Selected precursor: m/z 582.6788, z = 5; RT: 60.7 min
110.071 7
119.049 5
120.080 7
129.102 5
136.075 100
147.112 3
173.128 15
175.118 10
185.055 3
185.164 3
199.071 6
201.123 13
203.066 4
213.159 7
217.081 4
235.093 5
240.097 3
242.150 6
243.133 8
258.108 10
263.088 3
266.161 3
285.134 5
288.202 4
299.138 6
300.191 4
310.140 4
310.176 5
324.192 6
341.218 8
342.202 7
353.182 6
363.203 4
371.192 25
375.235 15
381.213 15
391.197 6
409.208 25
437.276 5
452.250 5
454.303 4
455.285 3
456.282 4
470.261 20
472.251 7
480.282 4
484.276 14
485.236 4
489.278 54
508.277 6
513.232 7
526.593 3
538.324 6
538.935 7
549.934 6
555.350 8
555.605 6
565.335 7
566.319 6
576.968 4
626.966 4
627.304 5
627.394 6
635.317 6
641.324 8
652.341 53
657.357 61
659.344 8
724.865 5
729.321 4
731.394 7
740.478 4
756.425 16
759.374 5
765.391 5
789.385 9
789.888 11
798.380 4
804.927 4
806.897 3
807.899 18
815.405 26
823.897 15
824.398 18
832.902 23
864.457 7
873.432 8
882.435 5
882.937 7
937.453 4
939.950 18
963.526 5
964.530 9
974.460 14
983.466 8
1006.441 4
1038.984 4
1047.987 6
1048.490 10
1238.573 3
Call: MMLHKPITLHDMESVDSEYYNSLR
P(correct): 0.99
Calculated monoisotopic mass: 2908.3558 Da; Precursor mass error: +0.6 ppm; Matched intensity: 54%; Cleavages seen: 16 of 23; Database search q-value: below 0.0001; Taxon: Homo sapiens; Precursor neutral mass: 2908.358 Da; Stretches of unproven order: L3-H4, P6-D11
Interpreted peaks: 110.07 (imm(H)), 136.08 (imm(Y)), 173.13 (internal-SL-CO), 175.12 (y1+), 185.06 (internal-DS-H2O), 199.07 (internal-ES-H2O), 201.12 (internal-SL), 203.07 (internal-DS), 217.08 (internal-ES), 235.09 (a2+), 263.09 (b2+), 266.16 (internal-HK), 288.20 (y2+), 375.24 (y3+), 472.25 (y4-NH3+), 485.24 (a4+), 489.28 (y4+), 513.23 (b4+), 526.59 (b13+++), 555.61 (b14+++), 626.97 (b16+++), 627.30 (b16+++ isotope), 635.32 (y5-NH3+), 641.32 (b5+), 652.34 (y5+), 659.34 (b11++), 724.87 (b12++), 789.39 (b13++), 789.89 (b13++ isotope), 798.38 (y6-NH3+), 815.41 (y6+), 823.90 (b14-H2O++), 824.40 (b14-H2O++ isotope), 832.90 (b14++), 873.43 (b15-H2O++), 882.44 (b15++), 882.94 (b15++ isotope), 939.95 (b16++), 974.46 (b17-H2O++), 983.47 (b17++), 1038.98 (b18-H2O++), 1047.99 (b18++), 1048.49 (b18++ isotope)

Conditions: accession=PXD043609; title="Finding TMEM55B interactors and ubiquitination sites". Sample: Homo sapiens. The sample: strain: U2OS; material: cells; genotype: overexpression of TMEM55B-GFP; extract: GFP immunoprecipitation, gel bands. Peptides were produced with trypsin as the protease. The instrument was Orbitrap Fusion Lumos, and the fragmentation method was HCD.